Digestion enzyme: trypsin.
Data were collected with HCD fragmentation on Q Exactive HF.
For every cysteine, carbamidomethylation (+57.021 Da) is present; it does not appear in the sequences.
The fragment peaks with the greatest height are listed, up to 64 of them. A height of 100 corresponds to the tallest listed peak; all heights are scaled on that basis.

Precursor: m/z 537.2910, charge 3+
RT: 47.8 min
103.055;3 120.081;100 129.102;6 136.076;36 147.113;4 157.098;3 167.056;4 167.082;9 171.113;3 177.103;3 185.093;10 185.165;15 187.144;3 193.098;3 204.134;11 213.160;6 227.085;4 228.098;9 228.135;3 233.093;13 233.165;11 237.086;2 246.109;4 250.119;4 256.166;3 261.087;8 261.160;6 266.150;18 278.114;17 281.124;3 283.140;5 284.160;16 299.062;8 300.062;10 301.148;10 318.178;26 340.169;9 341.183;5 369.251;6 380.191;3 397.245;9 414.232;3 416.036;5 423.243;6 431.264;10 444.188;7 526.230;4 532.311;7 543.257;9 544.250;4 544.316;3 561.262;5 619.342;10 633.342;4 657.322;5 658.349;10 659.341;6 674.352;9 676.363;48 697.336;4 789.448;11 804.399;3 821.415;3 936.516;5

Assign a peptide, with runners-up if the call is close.
1) YNPSVIFLGSTINGK 99%

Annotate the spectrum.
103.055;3[n/a] 120.081;100[immonium F] 129.102;6[y(1)-H2O] 136.076;36[immonium Y] 147.113;4[y(1)] 157.098;3[PS-CO internal] 167.056;4[n/a] 167.082;9[PS-H2O internal] 171.113;3[LG internal] 177.103;3[n/a] 185.093;10[PS internal] 185.165;15[VI-CO internal] 187.144;3[n/a] 193.098;3[n/a] 204.134;11[y(2)] 213.160;6[VI internal] 227.085;4[n/a] 228.098;9[GST-H2O internal] 228.135;3[IN internal] 233.093;13[n/a] 233.165;11[IF-CO internal] 237.086;2[n/a] 246.109;4[GST internal] 250.119;4[a(2)] 256.166;3[n/a] 261.087;8[b(2)-NH3] 261.160;6[IF internal] 266.150;18[PSV-H2O internal] 278.114;17[b(2)] 281.124;3[n/a] 283.140;5[n/a] 284.160;16[PSV internal] 299.062;8[n/a] 300.062;10[n/a] 301.148;10[y(3)-NH3] 318.178;26[y(3)] 340.169;9[n/a] 341.183;5[n/a] 369.251;6[n/a] 380.191;3[n/a] 397.245;9[PSVI internal] 414.232;3[y(4)-NH3] 416.036;5[n/a] 423.243;6[n/a] 431.264;10[y(4)] 444.188;7[b(4)-H2O] 526.230;4[n/a] 532.311;7[y(5)] 543.257;9[b(5)-H2O] 544.250;4[n/a] 544.316;3[PSVIF internal] 561.262;5[b(5)] 619.342;10[y(6)] 633.342;4[n/a] 657.322;5[b(6)-NH3] 658.349;10[y(7)-H2O] 659.341;6[y(7)-NH3] 674.352;9[b(6)] 676.363;48[y(7)] 697.336;4[n/a] 789.448;11[y(8)] 804.399;3[b(7)-NH3] 821.415;3[b(7)] 936.516;5[y(9)]

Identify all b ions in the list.
b2, b5, b6 and b7.

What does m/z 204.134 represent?
The ion y(2) gives the peak at m/z 204.134; it corresponds to the last 2 residues (GK), charge 1+.